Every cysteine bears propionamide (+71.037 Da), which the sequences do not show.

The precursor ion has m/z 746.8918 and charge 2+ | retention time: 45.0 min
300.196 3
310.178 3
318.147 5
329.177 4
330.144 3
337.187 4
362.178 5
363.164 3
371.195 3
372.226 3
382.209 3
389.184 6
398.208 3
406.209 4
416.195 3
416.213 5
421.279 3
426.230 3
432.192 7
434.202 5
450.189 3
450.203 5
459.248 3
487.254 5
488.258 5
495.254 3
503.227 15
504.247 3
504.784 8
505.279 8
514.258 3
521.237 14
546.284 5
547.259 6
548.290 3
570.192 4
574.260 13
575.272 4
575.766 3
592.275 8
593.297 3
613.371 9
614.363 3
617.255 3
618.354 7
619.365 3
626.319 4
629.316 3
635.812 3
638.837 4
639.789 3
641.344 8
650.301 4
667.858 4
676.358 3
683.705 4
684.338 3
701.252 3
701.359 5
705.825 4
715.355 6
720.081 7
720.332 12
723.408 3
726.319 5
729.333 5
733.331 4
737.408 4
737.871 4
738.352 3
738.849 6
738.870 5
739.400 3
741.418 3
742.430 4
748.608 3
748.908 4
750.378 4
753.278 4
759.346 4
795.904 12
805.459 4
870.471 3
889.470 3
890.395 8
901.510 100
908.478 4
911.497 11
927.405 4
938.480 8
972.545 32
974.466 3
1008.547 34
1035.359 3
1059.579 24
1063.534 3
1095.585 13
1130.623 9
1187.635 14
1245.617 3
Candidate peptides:
* AAYGASAPSVTSAALR [probable]
Modifications: none; Chemical formula: C64H105N19O22; Calculated mass: 1491.7682 Da; Error: +0.6 ppm; Explained intensity: 38%; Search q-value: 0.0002; Taxon: Homo sapiens; Measured neutral mass: 1491.769 Da; Order taken from the database: A1-Y3, P8-V10, T11-R16
Assignments: 618.354 [y6]; 901.510 [y9]; 972.545 [y10]; 1059.579 [y11]; 1130.623 [y12]; 1187.635 [y13]; 363.164 [b4]; 434.202 [b5]; 521.237 [b6]; 592.275 [b7]; 416.195 [b5-18]; 503.227 [b6-18]; 574.260 [b7-18]; 406.209 [a5]

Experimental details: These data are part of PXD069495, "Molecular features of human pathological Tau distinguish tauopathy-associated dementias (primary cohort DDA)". The sample comes from Homo sapiens. Sample conditions: material: cerebral cortex; clinical group: chronic traumatic encephalopathy; extract: sarkosyl-insoluble fraction. Protease: trypsin. Recorded on timsTOF Pro.